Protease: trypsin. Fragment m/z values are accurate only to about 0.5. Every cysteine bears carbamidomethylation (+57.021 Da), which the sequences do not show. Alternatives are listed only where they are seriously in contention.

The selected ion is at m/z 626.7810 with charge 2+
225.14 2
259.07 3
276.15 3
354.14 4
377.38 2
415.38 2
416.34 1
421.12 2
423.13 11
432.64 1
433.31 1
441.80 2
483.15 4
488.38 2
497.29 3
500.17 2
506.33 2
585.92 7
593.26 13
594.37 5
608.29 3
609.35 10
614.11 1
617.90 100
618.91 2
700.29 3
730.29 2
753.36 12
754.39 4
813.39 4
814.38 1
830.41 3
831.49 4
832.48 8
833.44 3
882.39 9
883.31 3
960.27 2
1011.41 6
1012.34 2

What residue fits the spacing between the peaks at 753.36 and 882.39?
The separation is 129.03, consistent with glutamate (E) at residue mass 129.04.

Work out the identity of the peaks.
{"b2-NH3": 225.14, "y2-NH3": 259.07, "y2": 276.15, "b3-NH3": 354.14, "y3": 423.13, "y7(2+)": 441.80, "b4-NH3": 483.15, "y8-H2O(2+)": 497.29, "b4": 500.17, "y5": 593.26, "y5 isotope": 594.37, "parent-H2O(2+)": 617.90, "b6-NH3": 700.29, "y6": 753.36, "y6 isotope": 754.39, "b7-NH3": 813.39, "b7-NH3 isotope": 814.38, "b7": 830.41, "y7": 882.39, "y7 isotope": 883.31, "y8": 1011.41, "y8 isotope": 1012.34}

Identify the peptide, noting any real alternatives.
QLEECGLM(+15.99)EK - 0.99

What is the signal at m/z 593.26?
The ion y5 gives the peak at m/z 593.26; it corresponds to the last 5 residues (GLMEK), charge 1+.

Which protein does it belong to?
Small ribosomal subunit protein eS19 (CHLRE_02g106600v5, A8I403), residues 110 to 119.

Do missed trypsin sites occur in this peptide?
No missed sites.

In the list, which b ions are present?
b4 and b7.